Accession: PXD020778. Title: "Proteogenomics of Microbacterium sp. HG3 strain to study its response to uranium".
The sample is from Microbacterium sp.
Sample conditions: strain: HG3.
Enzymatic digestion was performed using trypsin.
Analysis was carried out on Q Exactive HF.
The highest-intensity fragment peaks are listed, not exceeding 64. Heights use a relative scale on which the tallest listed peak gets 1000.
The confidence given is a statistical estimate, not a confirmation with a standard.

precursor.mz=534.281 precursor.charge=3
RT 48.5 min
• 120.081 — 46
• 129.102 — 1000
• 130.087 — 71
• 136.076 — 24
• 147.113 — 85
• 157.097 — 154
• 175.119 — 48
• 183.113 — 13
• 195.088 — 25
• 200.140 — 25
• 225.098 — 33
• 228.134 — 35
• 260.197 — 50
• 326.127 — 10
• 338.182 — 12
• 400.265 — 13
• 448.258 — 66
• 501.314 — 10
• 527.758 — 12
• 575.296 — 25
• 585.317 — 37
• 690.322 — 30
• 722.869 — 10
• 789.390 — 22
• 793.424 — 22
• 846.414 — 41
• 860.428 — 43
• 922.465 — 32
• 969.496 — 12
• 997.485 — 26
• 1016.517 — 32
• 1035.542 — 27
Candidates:
  GVDGFRVDVAHGMIK, very likely, 90%
PTMs: none
Calculated mass: 1599.8191 Da
Share of listed intensity explained: 78%
Annotated peaks:
• 120.081 — 46 [F immonium]
• 129.102 — 1000 [a2]
• 130.087 — 71 [y1-NH3]
• 136.076 — 24 [?]
• 147.113 — 85 [y1]
• 157.097 — 154 [b2]
• 175.119 — 48 [?]
• 183.113 — 13 [?]
• 195.088 — 25 [internal HG]
• 200.140 — 25 [?]
• 225.098 — 33 [?]
• 228.134 — 35 [?]
• 260.197 — 50 [y2]
• 326.127 — 10 [internal HGM]
• 338.182 — 12 [?]
• 400.265 — 13 [?]
• 448.258 — 66 [y4]
• 501.314 — 10 [?]
• 527.758 — 12 [?]
• 575.296 — 25 [?]
• 585.317 — 37 [y5]
• 690.322 — 30 [?]
• 722.869 — 10 [y13(2+)]
• 789.390 — 22 [?]
• 793.424 — 22 [?]
• 846.414 — 41 [b8]
• 860.428 — 43 [?]
• 922.465 — 32 [?]
• 969.496 — 12 [?]
• 997.485 — 26 [?]
• 1016.517 — 32 [b10]
• 1035.542 — 27 [?]